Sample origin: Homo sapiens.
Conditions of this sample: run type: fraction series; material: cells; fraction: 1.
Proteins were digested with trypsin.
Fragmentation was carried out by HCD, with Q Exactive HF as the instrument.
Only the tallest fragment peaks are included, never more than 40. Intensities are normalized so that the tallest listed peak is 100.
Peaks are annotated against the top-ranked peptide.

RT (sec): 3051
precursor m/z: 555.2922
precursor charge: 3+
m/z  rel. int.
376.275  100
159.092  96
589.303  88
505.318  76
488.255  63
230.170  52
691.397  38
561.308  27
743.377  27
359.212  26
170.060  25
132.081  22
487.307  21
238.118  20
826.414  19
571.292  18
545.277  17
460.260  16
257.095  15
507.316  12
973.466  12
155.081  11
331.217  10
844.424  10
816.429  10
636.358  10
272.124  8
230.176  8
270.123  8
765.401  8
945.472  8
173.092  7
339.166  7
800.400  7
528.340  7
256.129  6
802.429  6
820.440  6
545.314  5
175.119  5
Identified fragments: 376.28: y_1 +K[TMT6plex] | 505.32: y_2 +E | 691.40: y_3 +W | 820.44: y_4 +E | 359.21: b_1 +[TMT6plex]-E | 488.26: b_2 +E | 589.30: b_3 +T | 743.38: b_5 +PG | 844.42: b_6 +T | 973.47: b_7 +E | 487.31: y_2-H2O | 802.43: y_4-H2O | 571.29: b_3-H2O | 826.41: b_6-H2O | 331.22: a_1 | 460.26: a_2 | 561.31: a_3 | 816.43: a_6 | 945.47: a_7 | 155.08: PG internal | 238.12: TPG-H2O internal | 256.13: TPG internal | 159.09: imm. W | 230.17: tag ion
Possible sequences:
1. [TMT6plex]-EETPGTEWEK[TMT6plex], probability 99%
PTMs: a TMT 6/10/11-plex tag on the N-terminus and a TMT 6/10/11-plex tag on K10; Monoisotopic mass: 1662.8507 Da; Mass error: +2.5 ppm; Intensity explained: 82%; Cleavages seen: 8 of 9; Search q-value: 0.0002; From protein: Clathrin light chain B (CLTB, P09497); Position in protein: 185-194; Organism: Homo sapiens; Measured neutral mass: 1662.855 Da; Stretches of unproven order: P4-G5